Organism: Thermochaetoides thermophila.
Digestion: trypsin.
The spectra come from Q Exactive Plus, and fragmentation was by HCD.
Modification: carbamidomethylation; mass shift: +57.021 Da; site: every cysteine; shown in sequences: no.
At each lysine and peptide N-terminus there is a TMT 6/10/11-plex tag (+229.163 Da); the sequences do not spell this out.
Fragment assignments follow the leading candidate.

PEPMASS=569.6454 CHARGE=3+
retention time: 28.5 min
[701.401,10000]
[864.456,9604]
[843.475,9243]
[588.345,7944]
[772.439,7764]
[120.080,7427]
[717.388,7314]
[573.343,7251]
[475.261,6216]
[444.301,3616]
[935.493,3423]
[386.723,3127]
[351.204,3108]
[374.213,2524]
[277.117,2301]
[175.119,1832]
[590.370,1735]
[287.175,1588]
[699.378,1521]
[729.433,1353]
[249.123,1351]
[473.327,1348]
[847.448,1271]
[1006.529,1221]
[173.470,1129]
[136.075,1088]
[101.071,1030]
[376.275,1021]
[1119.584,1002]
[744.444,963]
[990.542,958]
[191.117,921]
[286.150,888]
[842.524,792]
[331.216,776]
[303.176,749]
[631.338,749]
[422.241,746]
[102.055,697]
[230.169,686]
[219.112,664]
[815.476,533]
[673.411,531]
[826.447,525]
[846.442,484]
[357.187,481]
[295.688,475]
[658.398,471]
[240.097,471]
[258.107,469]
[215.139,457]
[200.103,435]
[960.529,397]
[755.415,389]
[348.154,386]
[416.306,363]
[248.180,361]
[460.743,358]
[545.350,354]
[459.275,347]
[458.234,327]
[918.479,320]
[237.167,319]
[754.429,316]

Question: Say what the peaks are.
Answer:
- 175.119: y1 +R
- 303.176: y2 +Q
- 374.213: y3 +A
- 475.261: y4 +T
- 588.345: y5 +L
- 717.388: y6 +E
- 864.456: y7 +F
- 935.493: y8 +A
- 1006.529: y9 +A
- 331.216: b1 +T
- 444.301: b2 +I
- 573.343: b3 +E
- 701.401: b4 +Q
- 772.439: b5 +A
- 843.475: b6 +A
- 990.542: b7 +F
- 1119.584: b8 +E
- 286.150: y2-NH3
- 357.187: y3-NH3
- 458.234: y4-NH3
- 699.378: y6-H2O
- 846.442: y7-H2O
- 754.429: b5-H2O
- 755.415: b5-NH3
- 826.447: b6-NH3
- 416.306: a2
- 545.350: a3
- 673.411: a4
- 744.444: a5
- 815.476: a6
- 191.117: internal AF-CO
- 200.103: internal QA
- 215.139: internal LT
- 219.112: internal AF
- 240.097: internal EQ-H2O
- 249.123: internal FE-CO
- 258.107: internal EQ
- 277.117: internal FE
- 348.154: internal AFE
- 101.071: imm. Q
- 102.055: imm. E
- 120.080: imm. F
- 230.169: tag ion

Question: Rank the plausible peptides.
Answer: TIEQAAFELTAQR
Chance of being right: 0.99

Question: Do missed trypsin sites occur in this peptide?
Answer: The peptide contains none.

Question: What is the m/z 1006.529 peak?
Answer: m/z 1006.529 is assigned as y9, that is, the last 9 residues (AAFELTAQR), charge 1+.

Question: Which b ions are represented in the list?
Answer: b1, b2, b3, b4, b5, b6, b7 and b8.